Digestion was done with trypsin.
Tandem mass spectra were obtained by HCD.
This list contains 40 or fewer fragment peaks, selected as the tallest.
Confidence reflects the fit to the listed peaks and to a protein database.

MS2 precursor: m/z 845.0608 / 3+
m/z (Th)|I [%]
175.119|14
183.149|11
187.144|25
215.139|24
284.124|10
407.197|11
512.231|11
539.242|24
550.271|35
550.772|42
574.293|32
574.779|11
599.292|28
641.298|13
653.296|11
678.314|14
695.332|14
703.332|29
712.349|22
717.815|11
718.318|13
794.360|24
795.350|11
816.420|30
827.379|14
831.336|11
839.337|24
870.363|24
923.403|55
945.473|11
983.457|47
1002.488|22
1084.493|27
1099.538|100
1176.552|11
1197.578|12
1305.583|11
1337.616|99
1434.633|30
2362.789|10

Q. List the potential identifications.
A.
1) PLC[Carbamidomethyl]TGHQEPGVEEPGELEAAQER | confident, 99%

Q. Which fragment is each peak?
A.
  175.119 y1
  574.293 y5
  703.332 y6
  816.420 y7
  945.473 y8
  1002.488 y9
  1099.538 y10
  550.271 y10^2
  794.360 b7
  923.403 b8
  539.242 b10^2
  1176.552 b11
  1305.583 b12
  653.296 b12^2
  1434.633 b13
  717.815 b13^2
  183.149 a2
  284.124 int. EPG
  512.231 int. PGVEE
  550.772 y10^2 isotope
  718.318 b13^2 isotope

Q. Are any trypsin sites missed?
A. There are none.